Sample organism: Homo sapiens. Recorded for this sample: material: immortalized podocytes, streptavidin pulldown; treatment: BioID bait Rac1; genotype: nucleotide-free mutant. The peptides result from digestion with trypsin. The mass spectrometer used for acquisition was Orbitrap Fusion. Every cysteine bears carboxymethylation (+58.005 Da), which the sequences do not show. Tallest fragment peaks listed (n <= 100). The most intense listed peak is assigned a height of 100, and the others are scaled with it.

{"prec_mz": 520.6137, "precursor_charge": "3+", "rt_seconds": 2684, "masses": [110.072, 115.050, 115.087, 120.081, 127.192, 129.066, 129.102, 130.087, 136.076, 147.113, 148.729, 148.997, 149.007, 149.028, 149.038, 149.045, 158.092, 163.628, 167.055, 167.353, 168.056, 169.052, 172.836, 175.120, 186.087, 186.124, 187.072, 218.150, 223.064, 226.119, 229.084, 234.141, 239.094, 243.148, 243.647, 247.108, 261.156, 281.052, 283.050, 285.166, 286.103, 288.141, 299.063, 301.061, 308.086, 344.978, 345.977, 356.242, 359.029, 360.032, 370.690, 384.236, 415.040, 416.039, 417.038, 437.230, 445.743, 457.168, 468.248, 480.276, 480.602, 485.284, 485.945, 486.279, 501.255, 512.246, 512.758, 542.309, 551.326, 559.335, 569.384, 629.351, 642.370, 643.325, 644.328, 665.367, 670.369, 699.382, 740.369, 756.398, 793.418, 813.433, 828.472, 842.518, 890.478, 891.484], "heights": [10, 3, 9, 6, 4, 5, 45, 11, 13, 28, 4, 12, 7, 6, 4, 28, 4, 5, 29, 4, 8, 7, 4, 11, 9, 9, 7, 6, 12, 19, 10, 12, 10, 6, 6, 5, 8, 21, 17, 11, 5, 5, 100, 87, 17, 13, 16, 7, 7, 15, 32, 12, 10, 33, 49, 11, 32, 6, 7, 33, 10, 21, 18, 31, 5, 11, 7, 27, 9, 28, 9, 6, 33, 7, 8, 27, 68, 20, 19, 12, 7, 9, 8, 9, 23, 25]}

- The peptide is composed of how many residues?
  Residues: 14.

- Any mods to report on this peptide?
  Modifications to report: none.

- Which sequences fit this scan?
  RQVTGQPQNASFVK
Confidence: almost certain, 99%
Close rivals: none

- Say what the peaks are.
  120.081 → imm(F)
129.102 → y1-H2O+
130.087 → y1-NH3+
147.113 → y1+
234.141 → b4-H2O++
243.148 → b4++
285.166 → b2+
356.242 → a3+
384.236 → b3+
437.230 → y8-NH3++
445.743 → y8++
468.248 → b4-NH3+
480.276 → y4+
485.284 → b4+
501.255 → y9-NH3++
542.309 → b5+
551.326 → y5+
642.370 → a6+
665.367 → y6+
670.369 → b6+
793.418 → y7+
890.478 → y8+
891.484 → y8+ isotope

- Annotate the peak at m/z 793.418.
  m/z 793.418 is y7+: the last 7 residues (QNASFVK), charge 1+.

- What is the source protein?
  Torsin-1A-interacting protein 1 (TOR1AIP1, Q5JTV8), residues 321 to 334.

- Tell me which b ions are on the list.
  b2, b3, b4, b5 and b6.